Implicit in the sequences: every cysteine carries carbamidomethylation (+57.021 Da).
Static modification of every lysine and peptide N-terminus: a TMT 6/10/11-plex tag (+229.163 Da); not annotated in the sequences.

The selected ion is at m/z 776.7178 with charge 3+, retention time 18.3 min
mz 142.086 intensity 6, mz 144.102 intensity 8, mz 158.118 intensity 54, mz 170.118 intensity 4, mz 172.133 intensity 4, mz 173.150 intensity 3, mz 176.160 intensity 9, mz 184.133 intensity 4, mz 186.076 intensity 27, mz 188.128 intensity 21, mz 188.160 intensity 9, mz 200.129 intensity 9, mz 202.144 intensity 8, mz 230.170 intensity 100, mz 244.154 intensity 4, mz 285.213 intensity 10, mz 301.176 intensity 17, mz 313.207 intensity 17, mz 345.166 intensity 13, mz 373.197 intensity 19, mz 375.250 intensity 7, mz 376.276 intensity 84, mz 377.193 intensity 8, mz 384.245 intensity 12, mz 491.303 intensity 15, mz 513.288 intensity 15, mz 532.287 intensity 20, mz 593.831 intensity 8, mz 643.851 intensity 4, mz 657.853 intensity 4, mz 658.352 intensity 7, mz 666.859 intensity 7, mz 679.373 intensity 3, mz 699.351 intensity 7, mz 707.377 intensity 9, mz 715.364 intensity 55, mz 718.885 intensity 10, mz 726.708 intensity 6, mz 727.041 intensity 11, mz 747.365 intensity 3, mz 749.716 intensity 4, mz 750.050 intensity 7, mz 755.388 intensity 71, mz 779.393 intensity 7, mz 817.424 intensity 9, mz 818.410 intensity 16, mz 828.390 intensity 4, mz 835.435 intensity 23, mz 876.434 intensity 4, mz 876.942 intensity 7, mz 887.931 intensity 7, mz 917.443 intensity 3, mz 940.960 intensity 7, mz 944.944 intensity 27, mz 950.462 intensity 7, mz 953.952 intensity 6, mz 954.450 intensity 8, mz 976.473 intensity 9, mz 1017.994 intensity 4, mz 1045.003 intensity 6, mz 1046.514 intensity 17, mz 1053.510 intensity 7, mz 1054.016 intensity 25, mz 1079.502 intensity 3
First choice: M[Oxidation]AEGEEKEDQSEDK
Probability correct: 0.90
Modifications: oxidation on M1
Chemical formula: C87[13C]12H161N20[15N]3O38S
Calculated monoisotopic mass: 2327.1407 Da
Mass error: -3.9 ppm
Intensity explained: 45%
Bonds covered: 10 of 13
Protein match: Transforming growth factor beta-1-induced transcript 1 protein (Tgfb1i1, Q62219)
Residues: 120-133
Species: Mus musculus
Labelled peaks: 230.170 is whole tag; 376.276 is y1; 755.388 is precursor-CH4SO+++; 835.435 is y5; 818.410 is y5-NH3; 491.303 is y2; 513.288 is b3-CH4SO; 384.245 is b2-CH4SO; 718.885 is y8++; 707.377 is y4; 817.424 is y5-H2O; 976.473 is y13++; 699.351 is b5-CH4SO; 950.462 is y6; 940.960 is y12++; 876.942 is y11++ isotope; 876.434 is y11++; 828.390 is b6-CH4SO; 1079.502 is y7; 747.365 is b9++

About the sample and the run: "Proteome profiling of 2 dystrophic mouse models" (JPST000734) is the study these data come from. Taxonomy: Mus musculus. Recorded for this sample: strain: C57BL/6 background; material: tibialis anterior muscle; health: mixed: healthy and Duchenne muscular dystrophy models; time: 80 weeks of age; multiplexed genotypes: wild type, mdx, mdx52 (3 mice each); fraction: IEF fraction 21. Digested with trypsin. Instrument: Q Exactive; fragmentation: HCD.